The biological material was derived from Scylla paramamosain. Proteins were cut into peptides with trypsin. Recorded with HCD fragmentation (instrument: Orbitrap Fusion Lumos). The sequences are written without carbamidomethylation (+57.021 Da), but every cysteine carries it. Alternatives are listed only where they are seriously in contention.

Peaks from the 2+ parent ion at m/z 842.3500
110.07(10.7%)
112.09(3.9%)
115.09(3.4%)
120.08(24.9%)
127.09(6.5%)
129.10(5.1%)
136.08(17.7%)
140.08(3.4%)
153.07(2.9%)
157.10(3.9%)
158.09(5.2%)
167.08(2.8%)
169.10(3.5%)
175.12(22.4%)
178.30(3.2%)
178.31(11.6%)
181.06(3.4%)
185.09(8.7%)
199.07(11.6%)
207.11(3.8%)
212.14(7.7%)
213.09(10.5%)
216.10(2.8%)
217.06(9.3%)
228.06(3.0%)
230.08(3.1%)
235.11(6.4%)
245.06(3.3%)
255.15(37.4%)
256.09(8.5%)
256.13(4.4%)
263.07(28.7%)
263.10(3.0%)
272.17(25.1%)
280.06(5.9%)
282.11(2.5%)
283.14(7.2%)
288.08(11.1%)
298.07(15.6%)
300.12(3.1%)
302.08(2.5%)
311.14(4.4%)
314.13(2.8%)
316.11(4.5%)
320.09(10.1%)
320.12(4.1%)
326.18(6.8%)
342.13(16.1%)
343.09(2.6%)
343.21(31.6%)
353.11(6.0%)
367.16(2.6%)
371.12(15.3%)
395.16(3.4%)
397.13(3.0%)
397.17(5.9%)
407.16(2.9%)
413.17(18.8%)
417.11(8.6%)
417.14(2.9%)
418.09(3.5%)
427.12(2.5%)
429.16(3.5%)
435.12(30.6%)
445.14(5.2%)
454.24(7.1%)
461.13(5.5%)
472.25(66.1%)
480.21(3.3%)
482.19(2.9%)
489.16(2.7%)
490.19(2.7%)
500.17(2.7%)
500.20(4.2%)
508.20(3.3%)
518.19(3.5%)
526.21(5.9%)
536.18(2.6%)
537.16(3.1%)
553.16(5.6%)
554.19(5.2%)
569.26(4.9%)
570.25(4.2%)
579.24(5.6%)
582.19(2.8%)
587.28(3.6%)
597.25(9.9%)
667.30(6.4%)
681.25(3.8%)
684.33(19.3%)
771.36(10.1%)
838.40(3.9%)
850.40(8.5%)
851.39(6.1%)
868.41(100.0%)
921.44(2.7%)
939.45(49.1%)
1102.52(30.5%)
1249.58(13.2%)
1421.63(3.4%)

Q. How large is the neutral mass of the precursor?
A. Mass (neutral) 1682.685 Da, computed as (m/z − 1.00728) × 2.

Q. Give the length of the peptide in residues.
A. 15 residues in total.

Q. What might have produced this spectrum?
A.
1. M(+15.99)DGDFYAPSPDEAPR	high

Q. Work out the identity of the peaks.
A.
175.12	y1
272.17	y2
343.21	y3
472.25	y4
587.28	y5
684.33	y6
771.36	y7
868.41	y8
939.45	y9
1102.52	y10
1249.58	y11
1421.63	y13
263.07	b2
320.09	b3
435.12	b4
582.19	b5
158.09	y1-NH3
255.15	y2-NH3
326.18	y3-NH3
454.24	y4-H2O
570.25	y5-NH3
667.30	y6-NH3
850.40	y8-H2O
851.39	y8-NH3
921.44	y9-H2O
199.07	b2-CH4SO
245.06	b2-H2O
256.09	b3-CH4SO
302.08	b3-H2O
371.12	b4-CH4SO
417.11	b4-H2O
518.19	b5-CH4SO
681.25	b6-CH4SO
554.19	a5
157.10	PS-CO internal
167.08	PS-H2O internal
169.10	AP internal
185.09	PS internal
207.11	YA-CO internal
213.09	PD internal
235.11	YA internal
256.13	APS internal
263.10	DF internal
282.11	SPD-H2O internal
283.14	FY-CO internal
288.08	DGD internal
300.12	SPD internal
311.14	FY internal
316.11	DEA internal
320.12	GDF internal
342.13	PDE internal
397.17	PSPD internal
413.17	PDEA internal
429.16	SPDE internal
526.21	PSPDE internal
597.25	PSPDEA internal
112.09	imm(R-NH3)
120.08	imm(F)
136.08	imm(Y)

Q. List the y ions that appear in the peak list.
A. y1, y2, y3, y4, y5, y6, y7, y8, y9, y10, y11 and y13.

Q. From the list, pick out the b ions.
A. b2, b3, b4 and b5.

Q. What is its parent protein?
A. Titin-like (O3P69_009309, A0AAW0TA07), residues 1494 to 1508.